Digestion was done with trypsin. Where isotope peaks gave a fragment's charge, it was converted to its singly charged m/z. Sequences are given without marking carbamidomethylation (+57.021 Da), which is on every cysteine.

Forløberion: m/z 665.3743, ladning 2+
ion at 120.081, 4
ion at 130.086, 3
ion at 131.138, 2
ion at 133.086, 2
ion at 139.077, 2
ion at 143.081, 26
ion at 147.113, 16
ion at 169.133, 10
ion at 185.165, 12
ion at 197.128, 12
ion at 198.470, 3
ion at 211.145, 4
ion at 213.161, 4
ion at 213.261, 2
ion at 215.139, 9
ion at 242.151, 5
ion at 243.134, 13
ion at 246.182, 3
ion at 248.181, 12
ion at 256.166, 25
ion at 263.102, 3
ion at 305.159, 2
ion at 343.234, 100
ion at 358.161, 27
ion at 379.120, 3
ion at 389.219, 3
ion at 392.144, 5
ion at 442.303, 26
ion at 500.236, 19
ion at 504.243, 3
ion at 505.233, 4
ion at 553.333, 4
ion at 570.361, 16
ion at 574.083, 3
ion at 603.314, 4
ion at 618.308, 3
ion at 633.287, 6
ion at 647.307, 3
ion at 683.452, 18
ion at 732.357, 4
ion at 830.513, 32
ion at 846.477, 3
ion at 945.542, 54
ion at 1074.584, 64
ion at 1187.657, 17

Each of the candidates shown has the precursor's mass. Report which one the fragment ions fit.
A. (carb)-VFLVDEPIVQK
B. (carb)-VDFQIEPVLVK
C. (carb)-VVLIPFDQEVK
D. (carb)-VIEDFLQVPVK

Pick D, (carb)-VIEDFLQVPVK.

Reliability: 85%
Ion assignments: 147.113 (y1), 246.182 (y2), 343.234 (y3), 442.303 (y4), 570.361 (y5), 683.452 (y6), 830.513 (y7), 945.542 (y8), 1074.584 (y9), 1187.657 (y10), 143.081 (b1), 256.166 (b2), 500.236 (b4), 647.307 (b5), 130.086 (y1-NH3), 553.333 (y5-NH3), 169.133 (int. VP-CO), 197.128 (int. VP), 215.139 (int. IE-CO), 242.151 (int. LQ), 243.134 (int. IE), 263.102 (int. DF), 358.161 (int. IED), 389.219 (int. FLQ), 392.144 (int. EDF), 504.243 (int. DFLQ), 505.233 (int. IEDF), 120.081 (F immonium)